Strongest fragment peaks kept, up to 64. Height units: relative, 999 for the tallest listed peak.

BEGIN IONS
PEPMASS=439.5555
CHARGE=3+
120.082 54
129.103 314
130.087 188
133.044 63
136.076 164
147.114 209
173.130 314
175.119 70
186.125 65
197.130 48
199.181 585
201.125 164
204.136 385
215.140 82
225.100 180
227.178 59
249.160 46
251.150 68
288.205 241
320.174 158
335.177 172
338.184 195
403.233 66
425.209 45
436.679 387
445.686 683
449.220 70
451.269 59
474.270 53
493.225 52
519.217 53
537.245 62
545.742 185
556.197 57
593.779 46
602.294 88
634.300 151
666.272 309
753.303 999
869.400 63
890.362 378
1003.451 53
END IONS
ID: ILSLHSGC(+57.02)NMGK [0.99]
PTMs: carbamidomethylation on C8
Monoisotopic mass: 1315.6377 Da
Matched intensity: 84%
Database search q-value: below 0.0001
Residues the ladder does not order: G7-C8
Peak annotations:
147.11,y1
204.14,y2
335.18,y3
449.22,y4
666.27,y6
753.30,y7
890.36,y8
445.69,y8++
1003.45,y9
545.74,y10++
602.29,y11++
227.18,b2
129.10,y1-H2O
130.09,y1-NH3
186.13,y2-H2O
436.68,y8-H2O++
493.23,y9-H2O++
593.78,y11-NH3++
199.18,a2
173.13,LS-CO internal
201.13,LS internal
225.10,HS internal
251.15,LH internal
320.17,SLH-H2O internal
338.18,SLH internal
451.27,LSLH internal
133.04,immonium C(cam)

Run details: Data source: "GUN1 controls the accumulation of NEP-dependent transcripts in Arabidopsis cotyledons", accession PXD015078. Sampled organism(s): Arabidopsis thaliana. Experimental condition: strain: Col-0; genotype: wild type; material: seedlings (cotyledons); treatment: lincomycin; time: 6 days after sowing; extract: soluble protein fraction. Digestion of the proteins employed trypsin. Measurements were performed with Q Exactive as the instrument.